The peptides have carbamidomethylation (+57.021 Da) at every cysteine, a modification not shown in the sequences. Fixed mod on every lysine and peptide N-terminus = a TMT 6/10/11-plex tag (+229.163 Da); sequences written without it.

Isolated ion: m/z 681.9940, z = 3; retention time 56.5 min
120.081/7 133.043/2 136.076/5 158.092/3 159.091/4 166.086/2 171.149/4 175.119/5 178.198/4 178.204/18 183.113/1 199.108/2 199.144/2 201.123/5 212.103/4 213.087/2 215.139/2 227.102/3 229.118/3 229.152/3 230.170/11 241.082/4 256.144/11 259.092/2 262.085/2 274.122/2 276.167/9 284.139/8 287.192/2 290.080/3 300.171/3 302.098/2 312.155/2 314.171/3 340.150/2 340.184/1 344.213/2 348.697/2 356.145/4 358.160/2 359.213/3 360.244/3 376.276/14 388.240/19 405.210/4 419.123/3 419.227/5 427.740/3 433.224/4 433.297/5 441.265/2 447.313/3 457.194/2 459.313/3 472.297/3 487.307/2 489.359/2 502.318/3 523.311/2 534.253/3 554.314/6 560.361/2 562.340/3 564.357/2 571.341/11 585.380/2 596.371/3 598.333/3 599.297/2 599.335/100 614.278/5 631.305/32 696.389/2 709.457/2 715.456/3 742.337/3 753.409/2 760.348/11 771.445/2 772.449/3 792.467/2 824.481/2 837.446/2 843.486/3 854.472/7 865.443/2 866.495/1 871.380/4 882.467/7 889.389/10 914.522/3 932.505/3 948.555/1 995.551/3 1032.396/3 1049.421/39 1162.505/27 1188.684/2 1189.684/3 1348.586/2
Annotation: 175.119 [y1 +R]; 276.167 [y2 +T]; 405.210 [y3 +E]; 534.253 [y4 +E]; 631.305 [y5 +P]; 760.348 [y6 +E]; 889.389 [y7 +E]; 1049.421 [y8 +C]; 1162.505 [y9 +L]; 1348.586 [y10 +W]; 287.192 [b1 +G]; 388.240 [b2 +T]; 599.335 [b4 +PN]; 696.389 [b5 +P]; 882.467 [b6 +W]; 995.551 [b7 +L]; 158.092 [y1-NH3]; 614.278 [y5-NH3]; 742.337 [y6-H2O]; 871.380 [y7-H2O]; 1032.396 [y8-NH3]; 865.443 [b6-NH3]; 360.244 [a2]; 571.341 [a4]; 854.472 [a6]; 199.108 [int TP]; 212.103 [int PN]; 227.102 [int EP]; 241.082 [int EE-H2O]; 256.144 [int PW-CO]; 259.092 [int EE]; 262.085 [int CE-CO]; 274.122 [int LC]; 284.139 [int PW]; 290.080 [int CE]; 300.171 [int WL]; 356.145 [int EEP]; 419.123 [int CEE]; 457.194 [int PEET]; 133.043 [immonium C(cam)]; 159.091 [immonium W]; 230.170 [tag ion]
Call: GTPNPWLCEEPEETR
Estimated probability: 0.99
Chemical formula: C85[13C]4H135N22[15N]O30S
Error: +1.5 ppm
Intensity explained: 68%
Backbone bonds with an ion: 13 of 14
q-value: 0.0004
Protein's organism: Mus musculus
Observed mass: 2042.960 Da
Residues the ladder does not order: P3-N4

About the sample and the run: The specimen is from Mus musculus. Experimental condition: run type: fraction series; material: liver; genotype: Hlcs floxed; time: 24 h fasted; tmt mix: eGFP-injected control and iCre-injected Hlcs liver knockout; fraction: 19. Enzyme: trypsin. Fragment spectra were generated by HCD and measured on Orbitrap Fusion Lumos.